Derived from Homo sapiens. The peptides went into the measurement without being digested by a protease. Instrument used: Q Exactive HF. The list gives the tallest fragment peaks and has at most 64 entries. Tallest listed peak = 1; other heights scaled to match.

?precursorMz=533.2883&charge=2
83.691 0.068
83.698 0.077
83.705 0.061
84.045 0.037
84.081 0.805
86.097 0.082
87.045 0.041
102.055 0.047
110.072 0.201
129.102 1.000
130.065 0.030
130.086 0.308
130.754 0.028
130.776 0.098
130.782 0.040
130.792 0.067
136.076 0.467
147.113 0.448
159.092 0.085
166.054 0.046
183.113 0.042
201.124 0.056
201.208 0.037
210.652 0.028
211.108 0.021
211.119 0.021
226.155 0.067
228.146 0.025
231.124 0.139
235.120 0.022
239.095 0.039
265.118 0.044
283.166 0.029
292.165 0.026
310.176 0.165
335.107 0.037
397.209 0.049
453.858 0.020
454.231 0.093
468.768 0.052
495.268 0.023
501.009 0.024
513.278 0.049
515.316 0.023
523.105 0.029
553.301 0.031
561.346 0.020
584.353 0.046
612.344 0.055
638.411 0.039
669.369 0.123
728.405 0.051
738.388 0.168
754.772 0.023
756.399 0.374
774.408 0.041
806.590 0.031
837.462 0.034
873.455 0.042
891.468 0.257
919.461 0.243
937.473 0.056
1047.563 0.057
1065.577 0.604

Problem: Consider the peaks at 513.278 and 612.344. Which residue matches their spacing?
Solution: For a gap of 99.066, the match is valine (V), with residue mass 99.068.

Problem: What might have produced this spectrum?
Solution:
- EVRQVGSYK (confident, 99%)

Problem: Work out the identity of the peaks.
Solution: 84.05 immonium E-H2O, 84.08 immonium K-NH3, 102.06 a1, 129.10 y1-H2O, 130.09 y1-NH3, 136.08 immonium Y, 147.11 y1, 201.12 a2, 211.11 b2-H2O, 292.17 y2-H2O, 310.18 y2, 397.21 y3, 454.23 y4, 468.77 y8^2+, 495.27 b4-H2O, 513.28 b4, 553.30 y5, 584.35 a5, 612.34 b5, 669.37 b6, 728.41 a7, 738.39 b7-H2O, 756.40 b7, 837.46 y7, 891.47 a8, 919.46 b8, 1065.58 p

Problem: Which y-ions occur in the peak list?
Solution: y1, y2, y3, y4, y5, y7 and y8.

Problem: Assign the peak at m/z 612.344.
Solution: For m/z 612.344, the assignment is b5: the first 5 residues (EVRQV), charge 1+.

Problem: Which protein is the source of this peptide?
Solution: Interleukin enhancer-binding factor 2 (ILF2, Q12905), residues 101 to 109.